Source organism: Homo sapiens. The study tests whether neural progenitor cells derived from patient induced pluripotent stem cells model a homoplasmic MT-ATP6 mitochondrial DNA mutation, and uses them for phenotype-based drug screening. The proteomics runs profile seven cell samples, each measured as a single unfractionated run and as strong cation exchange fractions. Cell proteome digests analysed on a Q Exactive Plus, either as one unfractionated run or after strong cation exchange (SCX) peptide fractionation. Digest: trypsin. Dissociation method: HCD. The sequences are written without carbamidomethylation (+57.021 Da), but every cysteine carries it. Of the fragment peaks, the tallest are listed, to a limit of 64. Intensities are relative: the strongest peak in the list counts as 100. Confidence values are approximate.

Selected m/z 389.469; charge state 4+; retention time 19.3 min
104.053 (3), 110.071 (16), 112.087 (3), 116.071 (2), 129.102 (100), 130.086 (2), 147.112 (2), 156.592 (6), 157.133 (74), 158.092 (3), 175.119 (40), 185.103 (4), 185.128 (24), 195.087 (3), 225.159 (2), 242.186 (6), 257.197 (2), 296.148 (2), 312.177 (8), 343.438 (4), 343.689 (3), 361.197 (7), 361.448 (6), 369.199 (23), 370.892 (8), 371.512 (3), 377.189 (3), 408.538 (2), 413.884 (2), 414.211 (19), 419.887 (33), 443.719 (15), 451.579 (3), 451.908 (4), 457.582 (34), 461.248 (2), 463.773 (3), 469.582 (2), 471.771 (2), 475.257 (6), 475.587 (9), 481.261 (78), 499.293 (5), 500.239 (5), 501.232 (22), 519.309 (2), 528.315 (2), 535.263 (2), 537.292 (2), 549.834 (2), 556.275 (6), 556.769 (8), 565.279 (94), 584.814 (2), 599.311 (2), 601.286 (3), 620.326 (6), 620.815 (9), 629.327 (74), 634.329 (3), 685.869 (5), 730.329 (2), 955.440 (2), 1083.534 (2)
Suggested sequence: LALKKDRETMGHR (near certain)
Modified residues: none
Formula: C65H115N23O19S
Calculated monoisotopic mass: 1553.8460 Da
Matched intensity: 77%
Neutral mass: 1553.847 Da
Order taken from the database: none
Ions assigned: 565.279 y(9)++; 481.261 y(12)+++; 157.133 a(2); 629.327 y(10)++; 175.119 y(1); 457.582 y(11)+++; 419.887 y(10)+++; 185.128 b(2); 369.199 y(3); 501.232 y(8)++; 110.071 immonium H; 443.719 y(7)++; 620.815 y(10)-NH3++; 556.769 y(9)-NH3++; 312.177 y(2); 361.197 y(12)++++; 361.448 y(12)++++ M+1; 556.275 y(9)-H2O++; 242.186 internal LK; 620.326 y(10)-H2O++; 156.592 y(2)++; 685.869 y(11)++; 500.239 y(4); 185.103 y(3)++; 343.438 y(11)++++; 104.053 immonium M; 601.286 y(5); 112.087 immonium R-NH3; 158.092 y(1)-NH3; 377.189 y(9)+++; 343.689 y(11)++++ M+1; 195.087 internal GH; 257.197 internal KK; 519.309 b(9)-H2O++; 730.329 y(6); 528.315 b(9)++; 296.148 y(7)+++